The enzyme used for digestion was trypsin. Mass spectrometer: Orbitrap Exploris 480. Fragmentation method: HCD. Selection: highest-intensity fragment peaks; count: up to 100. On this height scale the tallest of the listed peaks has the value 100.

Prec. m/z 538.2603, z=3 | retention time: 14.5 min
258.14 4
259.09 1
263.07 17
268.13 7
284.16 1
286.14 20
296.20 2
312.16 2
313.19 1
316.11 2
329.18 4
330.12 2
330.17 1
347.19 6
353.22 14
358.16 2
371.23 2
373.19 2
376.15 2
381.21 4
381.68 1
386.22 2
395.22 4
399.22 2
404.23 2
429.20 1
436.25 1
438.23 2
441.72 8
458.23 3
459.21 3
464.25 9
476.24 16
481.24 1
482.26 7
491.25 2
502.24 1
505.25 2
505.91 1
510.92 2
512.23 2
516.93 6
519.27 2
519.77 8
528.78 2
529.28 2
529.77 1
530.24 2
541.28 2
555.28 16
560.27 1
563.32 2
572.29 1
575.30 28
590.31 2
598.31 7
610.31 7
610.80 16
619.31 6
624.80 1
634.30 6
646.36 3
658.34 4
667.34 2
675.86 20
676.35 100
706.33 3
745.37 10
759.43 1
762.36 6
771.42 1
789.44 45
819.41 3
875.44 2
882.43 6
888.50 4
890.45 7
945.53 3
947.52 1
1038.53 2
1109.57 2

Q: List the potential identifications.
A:
1. DM[+15.9949]LQAGVHFGHQTR	0.99

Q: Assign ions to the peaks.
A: 263.07 b2 | 312.16 b3-CH4SO | 313.19 int(LQA) | 373.19 y6++ | 376.15 b3 | 386.22 y3-H2O | 404.23 y3 | 441.72 y7++ | 491.25 y8++ | 516.93 p-CH4SO+++ | 519.77 y9++ | 541.28 y4 | 555.28 y10++ | 598.31 y5 | 610.31 y11-H2O++ | 610.80 y11-NH3++ | 619.31 y11++ | 667.34 y12-NH3++ | 675.86 y12++ | 745.37 y6 | 882.43 y7 | 1038.53 y9 | 1109.57 y10
Likely co-fragmented peptide: EGVITVEEAK, charge 2, m/z 537.79; its peaks: 286.14 b3 | 347.19 y3 | 399.22 b4 | 476.24 y4 | 575.30 y5 | 676.35 y6 | 789.44 y7 | 888.50 y8 | 945.53 y9